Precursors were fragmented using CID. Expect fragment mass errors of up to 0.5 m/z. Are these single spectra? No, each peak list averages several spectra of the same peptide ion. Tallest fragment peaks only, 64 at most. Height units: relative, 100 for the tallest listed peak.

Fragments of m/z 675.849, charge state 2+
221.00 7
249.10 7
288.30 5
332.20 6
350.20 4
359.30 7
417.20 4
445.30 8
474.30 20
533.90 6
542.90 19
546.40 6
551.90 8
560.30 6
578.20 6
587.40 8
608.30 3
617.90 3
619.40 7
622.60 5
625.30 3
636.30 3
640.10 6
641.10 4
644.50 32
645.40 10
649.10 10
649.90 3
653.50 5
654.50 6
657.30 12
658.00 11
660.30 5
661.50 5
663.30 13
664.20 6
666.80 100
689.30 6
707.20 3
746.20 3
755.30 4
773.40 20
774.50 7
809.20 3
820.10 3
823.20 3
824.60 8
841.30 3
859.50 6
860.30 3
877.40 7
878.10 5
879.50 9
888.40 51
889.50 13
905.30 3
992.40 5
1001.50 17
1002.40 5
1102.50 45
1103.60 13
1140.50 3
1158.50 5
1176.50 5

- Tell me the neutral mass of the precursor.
  It comes to 1349.683 Da, via (m/z − 1.00728) × 2.

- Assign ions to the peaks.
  {"288.30": "y2", "359.30": "y3", "474.30": "y4", "587.40": "y5", "644.50": "y6", "773.40": "y7", "888.40": "y8", "1001.50": "y9", "1102.50": "y10", "551.90": "y10²⁺", "625.30": "y11²⁺", "249.10": "b2", "350.20": "b3", "578.20": "b5", "877.40": "b8", "992.40": "b9", "1176.50": "b11", "755.30": "y7-H2O", "542.90": "y10-H2O²⁺", "332.20": "b3-H2O", "445.30": "b4-H2O", "560.30": "b5-H2O", "689.30": "b6-H2O", "859.50": "b8-H2O", "1158.50": "b11-H2O", "666.80": "p-H2O²⁺", "645.40": "y6+i", "774.50": "y7+i", "889.50": "y8+i", "1002.40": "y9+i", "1103.60": "y10+i"}

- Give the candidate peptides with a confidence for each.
  TFTIDEGLDALR (high, 99%)

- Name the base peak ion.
  The peak at m/z 666.80 is the ion p-H2O²⁺, which here means the whole peptide after loss of water.

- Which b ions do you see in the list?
  b2, b3, b5, b8, b9 and b11.

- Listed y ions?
  y2, y3, y4, y5, y6, y7, y8, y9, y10 and y11.